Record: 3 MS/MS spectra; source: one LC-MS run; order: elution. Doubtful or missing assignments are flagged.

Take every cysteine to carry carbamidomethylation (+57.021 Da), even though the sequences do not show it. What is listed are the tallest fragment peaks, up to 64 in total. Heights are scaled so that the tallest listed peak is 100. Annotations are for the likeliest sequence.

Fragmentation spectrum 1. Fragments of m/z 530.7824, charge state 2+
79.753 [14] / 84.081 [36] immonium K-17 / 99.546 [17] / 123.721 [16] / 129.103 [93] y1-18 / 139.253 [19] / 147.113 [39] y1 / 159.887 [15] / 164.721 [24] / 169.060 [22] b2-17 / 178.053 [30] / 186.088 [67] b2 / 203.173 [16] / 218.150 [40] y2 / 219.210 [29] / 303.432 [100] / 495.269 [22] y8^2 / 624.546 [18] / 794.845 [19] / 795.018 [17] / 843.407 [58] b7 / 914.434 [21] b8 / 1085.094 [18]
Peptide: ANMIRQEAK
Reliability: 0.75

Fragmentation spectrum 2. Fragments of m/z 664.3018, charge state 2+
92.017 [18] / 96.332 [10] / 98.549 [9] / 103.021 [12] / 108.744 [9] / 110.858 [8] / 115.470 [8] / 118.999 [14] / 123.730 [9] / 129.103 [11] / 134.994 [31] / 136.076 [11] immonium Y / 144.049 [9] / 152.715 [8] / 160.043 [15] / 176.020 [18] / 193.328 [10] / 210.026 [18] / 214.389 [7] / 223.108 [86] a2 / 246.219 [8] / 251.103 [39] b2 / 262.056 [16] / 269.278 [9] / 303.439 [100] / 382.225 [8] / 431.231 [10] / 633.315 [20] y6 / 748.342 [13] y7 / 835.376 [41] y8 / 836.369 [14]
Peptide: SYELSDAMAQGR
Reliability: 0.90

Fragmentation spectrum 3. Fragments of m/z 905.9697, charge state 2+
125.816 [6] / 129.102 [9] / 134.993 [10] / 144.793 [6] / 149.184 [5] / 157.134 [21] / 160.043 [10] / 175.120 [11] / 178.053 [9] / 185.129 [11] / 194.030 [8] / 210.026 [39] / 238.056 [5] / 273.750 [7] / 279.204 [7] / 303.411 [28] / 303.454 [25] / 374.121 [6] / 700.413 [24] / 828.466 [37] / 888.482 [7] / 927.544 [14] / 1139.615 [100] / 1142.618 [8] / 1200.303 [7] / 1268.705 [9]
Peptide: unknown

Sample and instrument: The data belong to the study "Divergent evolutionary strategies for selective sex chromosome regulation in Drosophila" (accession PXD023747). The biological material was derived from Drosophila virilis. The study asks how the dosage compensation complex selects X-chromosome binding sites in Drosophila virilis compared with D. melanogaster. FLAG-tagged virilis MSL2 was affinity-purified and its interacting proteins identified by label-free mass spectrometry against FLAG-only control pull-downs, with 4 biological replicates each. FLAG pull-down; on-bead trypsin digestion, reduction, alkylation, desalting; Ultimate 3000 nanoLC, 15 cm ReproSil C18-AQ column, 50-min acetonitrile gradient; Q Exactive HF, data-dependent top-10 acquisition, label-free. The protease used was trypsin. Instrument used: Q Exactive HF. Fragmentation used: HCD.